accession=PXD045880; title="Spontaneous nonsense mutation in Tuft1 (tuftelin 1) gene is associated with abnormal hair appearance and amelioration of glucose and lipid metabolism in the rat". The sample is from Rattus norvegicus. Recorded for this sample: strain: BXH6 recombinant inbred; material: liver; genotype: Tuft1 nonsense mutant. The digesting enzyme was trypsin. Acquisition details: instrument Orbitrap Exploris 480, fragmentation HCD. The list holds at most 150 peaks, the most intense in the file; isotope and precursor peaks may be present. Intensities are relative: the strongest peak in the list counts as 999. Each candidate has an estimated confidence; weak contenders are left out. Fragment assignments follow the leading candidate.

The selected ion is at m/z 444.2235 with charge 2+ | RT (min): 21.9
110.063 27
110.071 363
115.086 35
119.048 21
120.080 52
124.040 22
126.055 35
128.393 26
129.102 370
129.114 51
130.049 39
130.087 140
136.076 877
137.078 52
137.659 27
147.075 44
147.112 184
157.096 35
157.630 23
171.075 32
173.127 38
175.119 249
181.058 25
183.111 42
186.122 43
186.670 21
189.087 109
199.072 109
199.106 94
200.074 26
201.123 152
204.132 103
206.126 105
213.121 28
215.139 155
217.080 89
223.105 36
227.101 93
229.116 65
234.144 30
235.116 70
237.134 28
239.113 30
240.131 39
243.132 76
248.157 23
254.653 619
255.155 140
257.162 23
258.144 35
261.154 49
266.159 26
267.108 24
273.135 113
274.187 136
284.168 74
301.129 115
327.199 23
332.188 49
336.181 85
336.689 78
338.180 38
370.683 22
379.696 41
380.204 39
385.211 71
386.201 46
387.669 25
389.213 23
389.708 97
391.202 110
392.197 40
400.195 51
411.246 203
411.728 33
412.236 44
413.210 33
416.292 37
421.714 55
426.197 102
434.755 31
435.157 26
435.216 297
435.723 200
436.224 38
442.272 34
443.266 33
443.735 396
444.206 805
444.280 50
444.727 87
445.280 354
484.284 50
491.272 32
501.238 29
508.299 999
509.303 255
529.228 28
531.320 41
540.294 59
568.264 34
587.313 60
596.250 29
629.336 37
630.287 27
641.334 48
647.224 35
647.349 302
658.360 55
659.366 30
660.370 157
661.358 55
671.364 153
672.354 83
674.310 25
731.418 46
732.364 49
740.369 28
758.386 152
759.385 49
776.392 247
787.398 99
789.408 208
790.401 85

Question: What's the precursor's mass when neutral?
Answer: 886.432 Da [(m/z − 1.00728) × 2].

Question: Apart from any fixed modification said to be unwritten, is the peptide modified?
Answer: No, none to report.

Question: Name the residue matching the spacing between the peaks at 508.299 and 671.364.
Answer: Gap: 163.065 | Match: tyrosine (Y) | Residue mass: 163.063

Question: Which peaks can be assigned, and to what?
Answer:
y1	175.119
y2	274.187
y3	411.246
y4	508.299
y4^2	254.653
y5	671.364
y5^2	336.181
y6	758.386
y6^2	379.696
b2	217.080
y2-NH3	257.162
y4-NH3	491.272
b2-H2O	199.072
b5-H2O	596.250
a2	189.087
prec-H2O^2	435.216
internal HV	237.134
imm(H)	110.071
imm(R)	129.114
imm(Y)	136.076
imm(Y) iso1	137.078
b2-H2O iso1	200.074
y4^2 iso1	255.155
prec-H2O^2 iso1	435.723
prec-H2O^2 iso2	436.224
y4 iso1	509.303
y6 iso1	759.385

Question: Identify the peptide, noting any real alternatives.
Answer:
#1 ESYPHVR (confidence 0.99)

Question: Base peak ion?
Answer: m/z 508.299 = y4; the last 4 residues (PHVR), charge 1+.